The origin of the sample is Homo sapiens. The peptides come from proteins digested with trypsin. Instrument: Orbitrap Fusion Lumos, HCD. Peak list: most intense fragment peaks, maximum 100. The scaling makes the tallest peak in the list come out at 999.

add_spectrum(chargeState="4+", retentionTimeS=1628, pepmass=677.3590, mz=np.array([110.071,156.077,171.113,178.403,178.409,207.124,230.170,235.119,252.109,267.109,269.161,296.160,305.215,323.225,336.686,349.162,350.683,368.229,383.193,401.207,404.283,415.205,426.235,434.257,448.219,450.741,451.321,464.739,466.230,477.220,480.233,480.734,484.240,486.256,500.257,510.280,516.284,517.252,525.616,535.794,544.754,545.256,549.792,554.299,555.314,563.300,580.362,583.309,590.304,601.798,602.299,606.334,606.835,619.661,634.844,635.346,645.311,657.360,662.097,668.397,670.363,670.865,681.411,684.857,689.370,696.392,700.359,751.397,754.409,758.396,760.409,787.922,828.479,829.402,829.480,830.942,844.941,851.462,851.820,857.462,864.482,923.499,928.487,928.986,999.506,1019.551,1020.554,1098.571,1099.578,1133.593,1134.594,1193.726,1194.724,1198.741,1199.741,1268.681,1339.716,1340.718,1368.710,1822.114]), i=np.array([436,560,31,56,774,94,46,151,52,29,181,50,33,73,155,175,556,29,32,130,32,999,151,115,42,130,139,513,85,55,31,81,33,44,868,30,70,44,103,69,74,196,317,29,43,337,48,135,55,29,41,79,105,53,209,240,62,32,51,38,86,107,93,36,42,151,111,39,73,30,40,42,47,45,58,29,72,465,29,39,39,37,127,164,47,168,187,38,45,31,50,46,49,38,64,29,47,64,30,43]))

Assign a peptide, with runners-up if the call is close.
1. (+304.21)-EEHEVAVLGAPHNPAPPTSTVIH (high, 99%)

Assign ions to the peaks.
y1 156.077
y2 269.161
y3 368.229
y6 657.360
y7 754.409
y8 851.462
y8^2 426.235
y10 1019.551
y10^2 510.280
y11 1133.593
y22^3 758.396
b1 434.257
b2 563.300
b3 700.359
b3^2 350.683
b4 829.402
b4^2 415.205
b5^2 464.739
b6 999.506
b6^2 500.257
b7 1098.571
b7^2 549.792
b8^2 606.334
b9 1268.681
b9^2 634.844
b10 1339.716
b10^2 670.363
int(VA) 171.113
int(PH-28) 207.124
int(PH) 235.119
int(HN) 252.109
int(EH) 267.109
int(PPT) 296.160
int(PHN) 349.162
int(PPTS) 383.193
int(PPTST) 484.240
int(PTSTV) 486.256
int(PHNPA) 517.252
int(PPTSTV) 583.309
immonium H 110.071
whole tag 305.215
b8^2 iso1 606.835
b9^2 iso1 635.346
b10^2 iso1 670.865
y10 iso1 1020.554
b7 iso1 1099.578
b10 iso1 1340.718

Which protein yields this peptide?
Interferon-induced transmembrane protein 3 (IFITM3, Q01628), residues 25 to 47.

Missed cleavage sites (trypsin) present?
There are none.

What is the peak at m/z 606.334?
The annotation at m/z 606.334 is b8^2, which stands for the first 8 residues (EEHEVAVL), charge 2+.

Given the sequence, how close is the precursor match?
theoretical_mz=677.3597; error=-1.1 ppm.